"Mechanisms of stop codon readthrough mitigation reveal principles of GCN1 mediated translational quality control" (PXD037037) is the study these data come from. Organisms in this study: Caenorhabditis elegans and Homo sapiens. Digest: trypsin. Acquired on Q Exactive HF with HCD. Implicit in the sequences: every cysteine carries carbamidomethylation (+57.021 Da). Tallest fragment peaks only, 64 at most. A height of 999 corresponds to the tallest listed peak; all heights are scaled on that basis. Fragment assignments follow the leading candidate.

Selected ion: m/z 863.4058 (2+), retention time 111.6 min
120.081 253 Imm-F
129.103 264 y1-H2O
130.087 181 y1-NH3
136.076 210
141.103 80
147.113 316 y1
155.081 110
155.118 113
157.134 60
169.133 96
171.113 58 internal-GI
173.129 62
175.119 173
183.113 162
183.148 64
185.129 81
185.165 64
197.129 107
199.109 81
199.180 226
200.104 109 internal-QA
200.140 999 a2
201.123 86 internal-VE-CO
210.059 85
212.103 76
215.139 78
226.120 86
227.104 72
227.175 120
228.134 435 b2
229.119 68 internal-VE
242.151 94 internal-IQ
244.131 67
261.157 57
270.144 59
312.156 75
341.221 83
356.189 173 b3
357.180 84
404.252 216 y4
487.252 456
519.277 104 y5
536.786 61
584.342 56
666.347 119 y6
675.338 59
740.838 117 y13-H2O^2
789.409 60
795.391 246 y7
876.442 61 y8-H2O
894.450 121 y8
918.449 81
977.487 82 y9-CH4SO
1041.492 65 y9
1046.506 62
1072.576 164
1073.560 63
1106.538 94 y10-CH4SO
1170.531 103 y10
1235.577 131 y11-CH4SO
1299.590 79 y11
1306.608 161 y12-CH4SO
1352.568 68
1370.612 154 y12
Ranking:
* NIQAEEM[Oxidation]VEFDSGIK, 0.99
Chemical formula: C73H116N18O28S; Calculated monoisotopic mass: 1724.7927 Da; Source protein: ATP synthase subunit alpha, mitochondrial (atp-1, Q9XXK1); Position in protein: 74-88; Measured neutral mass: 1724.797 Da